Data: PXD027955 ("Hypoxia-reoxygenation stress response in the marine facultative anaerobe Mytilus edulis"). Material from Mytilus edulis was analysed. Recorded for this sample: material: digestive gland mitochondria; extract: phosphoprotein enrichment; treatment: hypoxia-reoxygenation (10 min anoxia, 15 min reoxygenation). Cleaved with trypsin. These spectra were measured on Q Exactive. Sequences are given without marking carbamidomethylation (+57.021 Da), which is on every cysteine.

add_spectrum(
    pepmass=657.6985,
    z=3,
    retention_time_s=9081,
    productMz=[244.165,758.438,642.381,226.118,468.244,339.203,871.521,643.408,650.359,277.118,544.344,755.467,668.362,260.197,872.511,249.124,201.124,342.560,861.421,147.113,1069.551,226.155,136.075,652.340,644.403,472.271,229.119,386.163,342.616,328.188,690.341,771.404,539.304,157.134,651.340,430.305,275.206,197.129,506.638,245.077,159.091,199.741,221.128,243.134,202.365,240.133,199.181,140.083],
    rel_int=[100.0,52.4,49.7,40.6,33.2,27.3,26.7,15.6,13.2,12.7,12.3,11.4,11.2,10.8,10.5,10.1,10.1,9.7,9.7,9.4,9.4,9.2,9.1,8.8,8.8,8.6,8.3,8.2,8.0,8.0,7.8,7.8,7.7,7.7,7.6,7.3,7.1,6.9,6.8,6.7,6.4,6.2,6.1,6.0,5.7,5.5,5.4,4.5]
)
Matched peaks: 147.113 y1, 226.155 a3, 260.197 y2, 328.188 IDV internal, 339.203 PQI internal, 430.305 y4, 468.244 PQIE internal, 544.344 y5, 643.408 y6, 668.362 PQIEVT internal, 758.438 y7, 871.521 y8
First choice: GVPQIEVTFEIDVNGILK - strong, 90%
PTMs: none
Formula: C90H147N21O28
Calculated monoisotopic mass: 1970.0724 Da
Error: +0.6 ppm
Bonds covered: 7 of 17
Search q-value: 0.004
Measured neutral mass: 1970.074 Da